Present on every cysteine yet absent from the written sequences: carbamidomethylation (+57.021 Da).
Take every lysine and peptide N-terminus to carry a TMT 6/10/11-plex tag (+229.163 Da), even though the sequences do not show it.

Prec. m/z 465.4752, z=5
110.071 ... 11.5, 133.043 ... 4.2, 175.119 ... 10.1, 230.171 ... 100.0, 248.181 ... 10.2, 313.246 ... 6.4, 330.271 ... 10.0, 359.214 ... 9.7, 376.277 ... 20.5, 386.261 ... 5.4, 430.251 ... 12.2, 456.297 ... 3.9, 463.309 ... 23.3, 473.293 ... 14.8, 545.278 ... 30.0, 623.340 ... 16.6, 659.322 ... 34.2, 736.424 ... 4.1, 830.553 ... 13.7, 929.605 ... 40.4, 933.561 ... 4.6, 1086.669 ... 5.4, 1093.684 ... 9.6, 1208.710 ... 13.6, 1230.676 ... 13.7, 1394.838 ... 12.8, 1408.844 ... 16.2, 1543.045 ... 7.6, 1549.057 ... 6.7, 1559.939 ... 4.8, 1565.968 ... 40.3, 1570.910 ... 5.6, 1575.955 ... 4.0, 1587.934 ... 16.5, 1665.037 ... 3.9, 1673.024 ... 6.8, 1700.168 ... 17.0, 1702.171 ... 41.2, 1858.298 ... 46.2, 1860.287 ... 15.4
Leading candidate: EADNVKDKLCSK, 99%
Modifications: only the fixed ones
Share of listed intensity explained: 56%
From protein: Protein canopy homolog 2 (CNPY2, Q9Y2B0)
Location: 155-166
Order taken from the database: none
Explained peaks:
110.071 ... 11.5 = ?, 133.043 ... 4.2 = imm(C(cam)), 175.119 ... 10.1 = ?, 230.171 ... 100.0 = tag ion, 248.181 ... 10.2 = ?, 313.246 ... 6.4 = ?, 330.271 ... 10.0 = ?, 359.214 ... 9.7 = b1+, 376.277 ... 20.5 = y1+, 386.261 ... 5.4 = ?, 430.251 ... 12.2 = b2+, 456.297 ... 3.9 = ?, 463.309 ... 23.3 = y2+, 473.293 ... 14.8 = ?, 545.278 ... 30.0 = b3+, 623.340 ... 16.6 = y3+, 659.322 ... 34.2 = b4+, 736.424 ... 4.1 = y4+, 830.553 ... 13.7 = internal KDK, 929.605 ... 40.4 = ?, 933.561 ... 4.6 = ?, 1086.669 ... 5.4 = ?, 1093.684 ... 9.6 = y5+, 1208.710 ... 13.6 = y6+, 1230.676 ... 13.7 = b7+, 1394.838 ... 12.8 = ?, 1408.844 ... 16.2 = ?, 1543.045 ... 7.6 = ?, 1549.057 ... 6.7 = ?, 1559.939 ... 4.8 = a8+, 1565.968 ... 40.3 = y7+, 1570.910 ... 5.6 = b8-NH3+, 1575.955 ... 4.0 = ?, 1587.934 ... 16.5 = b8+, 1665.037 ... 3.9 = y8+, 1673.024 ... 6.8 = ?, 1700.168 ... 17.0 = ?, 1702.171 ... 41.2 = ?, 1858.298 ... 46.2 = ?, 1860.287 ... 15.4 = ?

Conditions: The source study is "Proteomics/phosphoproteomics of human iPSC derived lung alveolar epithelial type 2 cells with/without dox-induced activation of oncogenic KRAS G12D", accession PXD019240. Sample origin: Homo sapiens. Digest: trypsin. Instrument: Q Exactive HF-X. The software merged each recognised isotope cluster into one peak at charge 1.